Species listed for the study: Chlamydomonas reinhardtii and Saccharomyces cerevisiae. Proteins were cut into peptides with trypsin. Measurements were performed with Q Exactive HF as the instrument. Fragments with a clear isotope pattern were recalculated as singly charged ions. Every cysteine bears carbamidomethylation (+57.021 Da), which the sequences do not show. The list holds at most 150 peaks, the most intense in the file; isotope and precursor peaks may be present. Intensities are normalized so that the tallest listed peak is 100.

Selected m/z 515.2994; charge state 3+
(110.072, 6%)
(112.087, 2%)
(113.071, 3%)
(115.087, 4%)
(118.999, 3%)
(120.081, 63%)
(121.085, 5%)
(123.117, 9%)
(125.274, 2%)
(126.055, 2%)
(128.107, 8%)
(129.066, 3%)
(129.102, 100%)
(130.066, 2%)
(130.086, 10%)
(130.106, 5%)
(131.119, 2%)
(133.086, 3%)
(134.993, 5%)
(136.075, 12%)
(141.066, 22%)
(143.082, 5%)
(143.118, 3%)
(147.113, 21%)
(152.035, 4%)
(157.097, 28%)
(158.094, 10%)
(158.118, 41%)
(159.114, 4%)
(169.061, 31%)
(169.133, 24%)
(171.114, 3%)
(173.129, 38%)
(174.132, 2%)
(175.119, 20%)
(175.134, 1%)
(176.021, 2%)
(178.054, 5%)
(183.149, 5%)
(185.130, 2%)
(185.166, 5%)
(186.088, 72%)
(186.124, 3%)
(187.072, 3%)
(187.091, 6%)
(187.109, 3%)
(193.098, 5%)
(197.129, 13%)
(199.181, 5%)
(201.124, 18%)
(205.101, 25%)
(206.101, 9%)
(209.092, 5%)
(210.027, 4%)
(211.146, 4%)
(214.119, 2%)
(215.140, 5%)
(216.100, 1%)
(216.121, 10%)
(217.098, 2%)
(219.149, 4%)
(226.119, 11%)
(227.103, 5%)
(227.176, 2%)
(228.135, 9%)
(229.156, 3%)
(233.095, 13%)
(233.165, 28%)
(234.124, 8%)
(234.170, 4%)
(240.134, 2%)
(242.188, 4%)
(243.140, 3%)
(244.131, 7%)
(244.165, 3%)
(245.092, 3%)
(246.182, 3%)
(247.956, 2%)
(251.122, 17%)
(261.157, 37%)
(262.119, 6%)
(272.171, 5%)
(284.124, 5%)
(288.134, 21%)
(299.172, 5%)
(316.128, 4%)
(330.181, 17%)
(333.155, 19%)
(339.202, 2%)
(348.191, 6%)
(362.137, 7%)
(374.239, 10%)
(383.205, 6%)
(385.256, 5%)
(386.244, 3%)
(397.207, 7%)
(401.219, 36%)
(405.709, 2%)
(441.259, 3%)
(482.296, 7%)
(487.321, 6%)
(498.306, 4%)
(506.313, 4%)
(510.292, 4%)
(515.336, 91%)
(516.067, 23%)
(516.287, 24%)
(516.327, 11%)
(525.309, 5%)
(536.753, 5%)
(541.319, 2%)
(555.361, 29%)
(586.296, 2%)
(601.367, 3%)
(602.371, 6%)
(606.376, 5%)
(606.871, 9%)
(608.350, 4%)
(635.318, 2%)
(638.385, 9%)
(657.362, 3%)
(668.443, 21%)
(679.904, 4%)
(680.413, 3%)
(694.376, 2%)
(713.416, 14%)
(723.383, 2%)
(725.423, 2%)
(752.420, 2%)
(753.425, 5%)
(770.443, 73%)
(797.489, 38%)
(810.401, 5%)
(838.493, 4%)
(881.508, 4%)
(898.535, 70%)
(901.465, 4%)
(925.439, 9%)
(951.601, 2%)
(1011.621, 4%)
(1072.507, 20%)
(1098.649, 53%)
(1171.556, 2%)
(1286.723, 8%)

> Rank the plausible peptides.
1) ANFISIKGPELLNK	0.99

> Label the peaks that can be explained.
| m/z | ion |
|---|---|
| 147.113 | y1 |
| 261.157 | y2 |
| 374.239 | y3 |
| 487.321 | y4 |
| 244.165 | y4^2+ |
| 713.416 | y6 |
| 770.443 | y7 |
| 898.535 | y8 |
| 1011.621 | y9 |
| 506.313 | y9^2+ |
| 1098.649 | y10 |
| 606.376 | y11^2+ |
| 679.904 | y12^2+ |
| 186.088 | b2 |
| 333.155 | b3 |
| 129.102 | y1-H2O |
| 130.086 | y1-NH3 |
| 244.131 | y2-NH3 |
| 752.420 | y7-H2O |
| 881.508 | y8-NH3 |
| 441.259 | y8-NH3^2+ |
| 541.319 | y10-NH3^2+ |
| 169.061 | b2-NH3 |
| 316.128 | b3-NH3 |
| 158.094 | a2 |
| 284.124 | internal-GPE |
| 330.181 | internal-FIS-H2O |
| 348.191 | internal-FIS |
| 397.207 | internal-GPEL |
| 120.081 | Imm-F |
| 121.085 | Imm-F isotope |
| 130.106 | y1-H2O isotope |
| 187.091 | b2 isotope |